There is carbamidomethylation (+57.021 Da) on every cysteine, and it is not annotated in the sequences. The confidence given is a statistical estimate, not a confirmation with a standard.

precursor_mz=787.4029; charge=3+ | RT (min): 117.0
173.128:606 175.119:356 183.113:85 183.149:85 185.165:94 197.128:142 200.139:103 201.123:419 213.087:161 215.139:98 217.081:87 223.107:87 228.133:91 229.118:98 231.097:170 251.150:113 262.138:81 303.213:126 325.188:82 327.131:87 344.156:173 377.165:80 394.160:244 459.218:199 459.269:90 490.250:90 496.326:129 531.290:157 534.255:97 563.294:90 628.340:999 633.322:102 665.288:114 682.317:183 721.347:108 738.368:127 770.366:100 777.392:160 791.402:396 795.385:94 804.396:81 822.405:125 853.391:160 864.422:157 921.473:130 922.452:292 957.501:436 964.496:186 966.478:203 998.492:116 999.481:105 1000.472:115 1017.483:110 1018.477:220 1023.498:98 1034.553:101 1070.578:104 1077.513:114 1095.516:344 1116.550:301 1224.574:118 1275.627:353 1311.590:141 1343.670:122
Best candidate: LPDNQNISYADTYQQLHLVK (confidence 60%)
Precursor neutral mass: 2359.187 Da
Fragment assignments: {"183.149": "a2", "496.326": "y4", "665.288": "b6-NH3", "682.317": "b6", "777.392": "b7-H2O", "795.385": "b7", "864.422": "b8-H2O", "1116.550": "b10"}

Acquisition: Origin (species): Schistosoma mansoni. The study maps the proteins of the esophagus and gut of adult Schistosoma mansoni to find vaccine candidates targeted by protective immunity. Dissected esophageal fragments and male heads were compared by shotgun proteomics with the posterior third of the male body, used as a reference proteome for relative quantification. Conditions of this sample: material: male posterior third (back end); time: adult, 45 days after mouse infection; sex: male. The proteins underwent trypsin digestion.